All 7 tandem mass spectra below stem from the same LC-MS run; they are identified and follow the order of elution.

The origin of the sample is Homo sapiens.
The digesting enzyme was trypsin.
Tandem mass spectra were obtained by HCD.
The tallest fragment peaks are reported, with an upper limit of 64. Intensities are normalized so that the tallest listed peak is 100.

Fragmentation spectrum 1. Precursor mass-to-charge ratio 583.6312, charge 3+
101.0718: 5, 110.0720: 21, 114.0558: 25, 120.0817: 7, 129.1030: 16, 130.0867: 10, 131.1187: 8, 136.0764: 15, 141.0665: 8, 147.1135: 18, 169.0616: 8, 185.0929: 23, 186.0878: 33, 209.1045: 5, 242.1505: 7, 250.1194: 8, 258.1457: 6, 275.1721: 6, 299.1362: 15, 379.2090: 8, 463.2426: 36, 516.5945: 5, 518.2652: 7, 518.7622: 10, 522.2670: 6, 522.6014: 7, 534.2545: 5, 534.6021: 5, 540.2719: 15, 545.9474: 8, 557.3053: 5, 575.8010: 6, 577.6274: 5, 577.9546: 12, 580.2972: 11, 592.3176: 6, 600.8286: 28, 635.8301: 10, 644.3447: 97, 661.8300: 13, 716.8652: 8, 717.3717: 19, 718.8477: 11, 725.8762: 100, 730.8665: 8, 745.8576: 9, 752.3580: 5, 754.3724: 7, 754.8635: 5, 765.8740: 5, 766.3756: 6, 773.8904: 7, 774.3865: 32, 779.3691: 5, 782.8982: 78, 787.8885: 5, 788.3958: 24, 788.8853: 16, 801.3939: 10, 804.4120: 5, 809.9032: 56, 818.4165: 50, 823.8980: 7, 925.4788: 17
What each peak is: 110.07 [Imm-H]; 114.06 [b1]; 129.10 [y1-H2O]; 130.09 [y1-NH3]; 136.08 [Imm-Y]; 147.11 [y1]; 185.09 [b2]; 186.09 [int(AN)]; 299.14 [b3]; 522.27 [y13^3+]; 522.60 [y13^3+ isotope]; 545.95 [y14^3+]; 577.63 [parent-H2O^3+]; 577.95 [parent-NH3^3+]; 592.32 [y10-NH3^2+]; 600.83 [y10^2+]; 635.83 [y11-NH3^2+]; 644.34 [y11^2+]; 716.87 [y12-H2O^2+]; 725.88 [y12^2+]; 752.36 [b13^2+]; 773.89 [y13-H2O^2+]; 774.39 [y13-NH3^2+]; 782.90 [y13^2+]; 809.90 [y14-NH3^2+]; 818.42 [y14^2+]
Potential peptides: {"(ac)-AANYSSTSTRREHVK": "confident"}
Mods: acetylation on the N-terminus
Molecular formula: C72H117N25O26

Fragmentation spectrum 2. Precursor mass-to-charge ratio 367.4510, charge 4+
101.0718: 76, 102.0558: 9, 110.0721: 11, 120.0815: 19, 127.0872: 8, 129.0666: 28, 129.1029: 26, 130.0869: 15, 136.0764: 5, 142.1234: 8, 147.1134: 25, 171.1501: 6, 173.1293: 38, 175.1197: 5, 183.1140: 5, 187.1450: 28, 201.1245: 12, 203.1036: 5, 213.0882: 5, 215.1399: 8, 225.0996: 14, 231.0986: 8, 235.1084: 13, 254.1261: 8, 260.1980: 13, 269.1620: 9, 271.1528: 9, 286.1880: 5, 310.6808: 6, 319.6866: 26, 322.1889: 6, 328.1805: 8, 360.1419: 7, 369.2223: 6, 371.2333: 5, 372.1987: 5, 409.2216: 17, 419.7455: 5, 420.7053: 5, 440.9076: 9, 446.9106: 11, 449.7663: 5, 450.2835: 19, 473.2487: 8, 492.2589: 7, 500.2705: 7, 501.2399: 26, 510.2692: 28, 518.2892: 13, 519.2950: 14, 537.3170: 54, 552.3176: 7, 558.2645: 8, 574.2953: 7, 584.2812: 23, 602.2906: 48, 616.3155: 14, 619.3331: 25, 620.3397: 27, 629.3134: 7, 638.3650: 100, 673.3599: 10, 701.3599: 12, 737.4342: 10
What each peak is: 101.07 [a2]; 102.06 [Imm-E]; 120.08 [Imm-F]; 129.07 [b2]; 129.10 [y1-H2O]; 130.09 [y1-NH3]; 147.11 [y1]; 173.13 [int(TV-CO)]; 183.11 [int(TV-H2O)]; 201.12 [int(TV)]; 203.10 [int(TE-CO)]; 213.09 [int(TE-H2O)]; 225.10 [b3-H2O]; 231.10 [int(TE)]; 235.11 [int(SF)]; 269.16 [y4^2+]; 271.15 [int(NR)]; 286.19 [y2-NH3]; 310.68 [y5-H2O^2+]; 319.69 [y5^2+]; 369.22 [y6^2+]; 372.20 [int(NRT)]; 419.75 [y7^2+]; 446.91 [y11^3+]; 450.28 [y3]; 492.26 [int(TSFR)]; 537.32 [y4]; 638.37 [y5]; 737.43 [y6]
Potential peptides: {"GANRTETVTSFRK": "confident"}
Mods: none
Molecular formula: C61H103N21O21

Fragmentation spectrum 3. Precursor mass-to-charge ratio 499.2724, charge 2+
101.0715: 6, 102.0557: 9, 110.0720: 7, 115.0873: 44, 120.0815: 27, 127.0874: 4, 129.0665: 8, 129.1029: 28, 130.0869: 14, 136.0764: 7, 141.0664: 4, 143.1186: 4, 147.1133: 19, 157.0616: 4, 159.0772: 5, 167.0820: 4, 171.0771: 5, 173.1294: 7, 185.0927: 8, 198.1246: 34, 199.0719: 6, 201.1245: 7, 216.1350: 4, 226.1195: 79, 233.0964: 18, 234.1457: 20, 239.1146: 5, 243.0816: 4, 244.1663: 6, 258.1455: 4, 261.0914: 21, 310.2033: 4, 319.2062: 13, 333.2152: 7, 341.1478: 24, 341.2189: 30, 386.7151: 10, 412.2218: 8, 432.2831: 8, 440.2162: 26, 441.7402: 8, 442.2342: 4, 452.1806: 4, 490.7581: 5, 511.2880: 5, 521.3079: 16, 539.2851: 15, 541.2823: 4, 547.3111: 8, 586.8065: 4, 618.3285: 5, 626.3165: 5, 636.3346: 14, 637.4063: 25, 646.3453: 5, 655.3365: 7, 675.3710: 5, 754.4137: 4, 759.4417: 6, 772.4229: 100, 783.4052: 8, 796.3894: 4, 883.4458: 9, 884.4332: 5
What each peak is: 101.07 [Imm-Q]; 129.10 [y1-H2O]; 130.09 [y1-NH3]; 147.11 [y1]; 198.12 [a2]; 216.14 [y2-H2O]; 226.12 [b2]; 234.15 [y2]; 333.22 [y3]; 341.15 [int(PQD)]; 386.72 [y7^2+]; 432.28 [y4]; 440.22 [int(PQDV)]; 441.74 [y8-H2O^2+]; 442.23 [y8-NH3^2+]; 490.76 [parent-NH3^2+]; 539.29 [int(PQDVV)]; 547.31 [y5]; 626.32 [int(PQDVVS)]; 675.37 [y6]; 754.41 [y7-H2O]; 772.42 [y7]
Potential peptides: {"PQPQDVVSK": "confident"}
Mods: none
Molecular formula: C43H72N12O15

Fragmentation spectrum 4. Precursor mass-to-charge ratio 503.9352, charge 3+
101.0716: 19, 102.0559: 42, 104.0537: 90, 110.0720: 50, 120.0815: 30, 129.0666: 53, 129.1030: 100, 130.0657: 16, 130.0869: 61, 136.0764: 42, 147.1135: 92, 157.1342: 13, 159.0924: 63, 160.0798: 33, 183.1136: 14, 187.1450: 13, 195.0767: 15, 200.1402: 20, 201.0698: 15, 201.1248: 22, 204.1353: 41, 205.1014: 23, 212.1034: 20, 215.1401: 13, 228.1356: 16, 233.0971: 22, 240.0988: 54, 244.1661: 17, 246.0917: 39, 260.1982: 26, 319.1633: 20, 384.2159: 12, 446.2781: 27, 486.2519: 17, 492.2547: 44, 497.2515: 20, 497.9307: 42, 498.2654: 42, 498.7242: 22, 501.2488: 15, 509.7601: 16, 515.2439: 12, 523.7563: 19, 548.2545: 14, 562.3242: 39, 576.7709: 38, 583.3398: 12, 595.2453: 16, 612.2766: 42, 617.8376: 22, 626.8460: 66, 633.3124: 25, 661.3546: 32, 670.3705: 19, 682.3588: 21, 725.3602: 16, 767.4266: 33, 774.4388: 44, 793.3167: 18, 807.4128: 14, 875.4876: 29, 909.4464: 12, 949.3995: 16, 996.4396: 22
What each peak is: 101.07 [Imm-Q]; 102.06 [a1]; 110.07 [Imm-H]; 129.10 [y1-H2O]; 130.09 [y1-NH3]; 147.11 [y1]; 159.09 [Imm-W]; 240.10 [b2-H2O]; 260.20 [y2]; 384.22 [y6^2+]; 446.28 [y3]; 497.93 [parent-H2O^3+]; 498.27 [parent-H2O^3+ isotope]; 523.76 [b9-H2O^2+]; 562.32 [y9^2+]; 583.34 [y4]; 612.28 [b5-H2O]; 617.84 [y10-H2O^2+]; 626.85 [y10^2+]; 670.37 [y5]; 682.36 [y11-NH3^2+]; 725.36 [b6-H2O]; 767.43 [y6]; 909.45 [b8-H2O]
Potential peptides: {"EQESRLPSHWLK": "confident"}
Mods: none
Molecular formula: C67H104N20O20

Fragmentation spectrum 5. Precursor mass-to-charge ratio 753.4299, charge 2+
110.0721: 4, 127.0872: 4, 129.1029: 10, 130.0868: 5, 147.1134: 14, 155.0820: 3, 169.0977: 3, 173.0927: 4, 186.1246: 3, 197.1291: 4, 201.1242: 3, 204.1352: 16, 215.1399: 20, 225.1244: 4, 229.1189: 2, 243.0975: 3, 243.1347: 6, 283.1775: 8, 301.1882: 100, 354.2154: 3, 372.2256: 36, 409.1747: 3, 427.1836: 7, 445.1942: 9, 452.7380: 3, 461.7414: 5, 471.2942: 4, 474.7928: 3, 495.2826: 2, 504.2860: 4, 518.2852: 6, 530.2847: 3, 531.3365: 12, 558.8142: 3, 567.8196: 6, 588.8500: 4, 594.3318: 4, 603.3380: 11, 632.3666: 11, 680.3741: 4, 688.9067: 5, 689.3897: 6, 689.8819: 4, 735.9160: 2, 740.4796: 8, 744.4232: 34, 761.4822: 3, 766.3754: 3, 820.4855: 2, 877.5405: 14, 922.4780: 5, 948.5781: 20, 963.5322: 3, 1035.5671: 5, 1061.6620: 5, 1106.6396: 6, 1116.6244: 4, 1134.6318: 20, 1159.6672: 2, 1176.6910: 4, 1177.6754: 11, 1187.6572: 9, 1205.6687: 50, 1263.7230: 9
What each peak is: 110.07 [Imm-H]; 127.09 [int(PG-CO)]; 129.10 [y1-H2O]; 130.09 [y1-NH3]; 147.11 [y1]; 155.08 [int(PG)]; 169.10 [int(AP)]; 186.12 [y2-H2O]; 201.12 [int(LS)]; 204.14 [y2]; 215.14 [a2]; 225.12 [b2-H2O]; 229.12 [int(DI)]; 243.13 [b2]; 283.18 [y3-H2O]; 301.19 [y3]; 354.22 [y4-H2O]; 372.23 [y4]; 427.18 [b4-H2O]; 445.19 [b4]; 452.74 [b8-H2O^2+]; 461.74 [b8^2+]; 471.29 [y5]; 474.79 [y9^2+]; 518.29 [b9^2+]; 531.34 [y10^2+]; 558.81 [b10-H2O^2+]; 567.82 [b10^2+]; 588.85 [y11^2+]; 594.33 [b11-H2O^2+]; 603.34 [b11^2+]; 632.37 [y12^2+]; 680.37 [b13^2+]; 688.91 [y13^2+]; 740.48 [y7]; 744.42 [parent-H2O^2+]; 766.38 [b7]; 877.54 [y8]; 922.48 [b8]; 948.58 [y9]; 1035.57 [b9]; 1061.66 [y10]; 1106.64 [a10]; 1116.62 [b10-H2O]; 1134.63 [b10]; 1159.67 [y11-NH3]; 1176.69 [y11]; 1177.68 [a11]; 1187.66 [b11-H2O]; 1205.67 [b11]; 1263.72 [y12]
Potential peptides: {"ELSDIAHRIVAPGK": "confident"}
Mods: none
Molecular formula: C66H112N20O20

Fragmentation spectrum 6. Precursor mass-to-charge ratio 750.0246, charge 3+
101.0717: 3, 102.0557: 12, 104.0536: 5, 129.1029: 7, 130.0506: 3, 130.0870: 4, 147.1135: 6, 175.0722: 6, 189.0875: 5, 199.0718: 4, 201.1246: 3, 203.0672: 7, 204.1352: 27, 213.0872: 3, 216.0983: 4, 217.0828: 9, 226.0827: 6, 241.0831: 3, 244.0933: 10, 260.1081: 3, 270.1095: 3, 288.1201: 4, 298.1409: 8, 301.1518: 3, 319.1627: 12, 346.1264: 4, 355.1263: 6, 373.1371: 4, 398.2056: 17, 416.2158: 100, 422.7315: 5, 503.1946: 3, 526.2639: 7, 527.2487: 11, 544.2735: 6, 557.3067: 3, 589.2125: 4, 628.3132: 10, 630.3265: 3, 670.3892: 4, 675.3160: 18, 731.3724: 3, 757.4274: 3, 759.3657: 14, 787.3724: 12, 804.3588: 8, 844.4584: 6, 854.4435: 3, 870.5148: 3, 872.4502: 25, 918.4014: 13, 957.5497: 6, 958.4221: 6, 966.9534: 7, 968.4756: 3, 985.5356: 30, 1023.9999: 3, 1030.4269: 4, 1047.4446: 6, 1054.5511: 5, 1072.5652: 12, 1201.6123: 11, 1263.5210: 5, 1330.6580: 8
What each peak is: 101.07 [Imm-Q]; 102.06 [Imm-E]; 104.05 [Imm-M]; 129.10 [y1-H2O]; 130.09 [y1-NH3]; 147.11 [y1]; 175.07 [a2]; 189.09 [int(SE-CO)]; 199.07 [int(SE-H2O)]; 201.12 [int(SL)]; 203.07 [b2]; 204.14 [y2]; 213.09 [int(PN(deam))]; 216.10 [int(EN-CO)]; 217.08 [int(SE)]; 226.08 [int(EN-H2O)]; 244.09 [int(EN)]; 260.11 [int(MQ)]; 270.11 [int(PN(deam)G)]; 298.14 [b3-H2O]; 301.15 [y3-H2O]; 319.16 [y3]; 346.13 [int(SEE)]; 355.13 [int(EEN-H2O)]; 373.14 [int(EEN)]; 398.21 [y4-H2O]; 416.22 [y4]; 503.19 [int(NEMQ)]; 527.25 [y5-NH3]; 544.27 [y5]; 630.33 [b6]; 675.32 [y6]; 731.37 [a7]; 759.37 [b7]; 787.37 [b14^2+]; 804.36 [y7]; 844.46 [a8]; 854.44 [b8-H2O]; 872.45 [b8]; 918.40 [y8]; 966.95 [y17^2+]; 985.54 [b9]; 1030.43 [y9-NH3]; 1047.44 [y9]; 1054.55 [b10-H2O]; 1072.57 [b10]; 1201.61 [b11]; 1263.52 [y11]; 1330.66 [b12]
Potential peptides: {"DSLGTREILSEENEMQPN(deam)GK": "confident"}
Mods: deamidation on N18
Molecular formula: C91H150N26O38S

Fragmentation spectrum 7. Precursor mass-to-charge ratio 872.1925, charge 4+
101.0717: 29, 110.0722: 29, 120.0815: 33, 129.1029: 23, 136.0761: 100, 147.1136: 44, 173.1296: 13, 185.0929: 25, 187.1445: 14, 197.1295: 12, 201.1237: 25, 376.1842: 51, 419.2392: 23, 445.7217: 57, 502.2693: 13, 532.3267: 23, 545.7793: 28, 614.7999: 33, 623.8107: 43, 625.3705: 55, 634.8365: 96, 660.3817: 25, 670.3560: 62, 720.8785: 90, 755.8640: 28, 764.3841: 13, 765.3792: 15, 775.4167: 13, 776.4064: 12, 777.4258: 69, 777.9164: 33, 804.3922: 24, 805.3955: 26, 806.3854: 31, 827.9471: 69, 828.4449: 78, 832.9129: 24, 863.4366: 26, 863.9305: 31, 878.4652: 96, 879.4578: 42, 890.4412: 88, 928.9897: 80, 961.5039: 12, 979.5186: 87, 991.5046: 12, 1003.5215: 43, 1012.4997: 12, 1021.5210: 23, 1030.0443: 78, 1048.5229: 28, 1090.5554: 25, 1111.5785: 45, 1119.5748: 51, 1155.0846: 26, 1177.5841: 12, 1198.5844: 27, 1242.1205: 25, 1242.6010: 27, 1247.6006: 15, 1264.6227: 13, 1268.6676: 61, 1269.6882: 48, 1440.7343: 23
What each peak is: 101.07 [Imm-Q]; 110.07 [Imm-H]; 129.10 [y1-H2O]; 136.08 [Imm-Y]; 147.11 [y1]; 173.13 [int(IS-CO)]; 185.09 [int(PS)]; 201.12 [int(IS)]; 376.18 [y4]; 419.24 [b4]; 445.72 [b8^2+]; 502.27 [b9^2+]; 532.33 [b5]; 545.78 [b10^2+]; 623.81 [b12-H2O^2+]; 634.84 [y12^2+]; 660.38 [b6]; 670.36 [y13^2+]; 720.88 [y14^2+]; 755.86 [b14-H2O^2+]; 775.42 [b7]; 777.43 [y15^2+]; 806.39 [b15-H2O^2+]; 827.95 [y16^2+]; 828.44 [y16^2+ isotope]; 878.47 [y17^2+]; 890.44 [b8]; 928.99 [y18^2+]; 979.52 [y19^2+]; 1003.52 [b9]; 1021.52 [y20-NH3^2+]; 1030.04 [y20^2+]; 1090.56 [b10]; 1111.58 [y21^2+]; 1155.08 [y22^2+]; 1177.58 [b11]; 1198.58 [y23^2+]; 1242.12 [y24^2+]; 1247.60 [b12-NH3]; 1264.62 [b12]; 1268.67 [y12]; 1440.73 [y14]
Potential peptides: {"PAHLLQDDISSSYTTTTTITAPPSRVLQN(deam)GGDK": "fairly confident", "PAHLLQDDISSSYTTTTTITAPPSRVLQ(deam)NGGDK": "doubtful"}
Positional isomers that this scan does not fully resolve.
Mods: deamidation on N29
Molecular formula: C149H241N41O55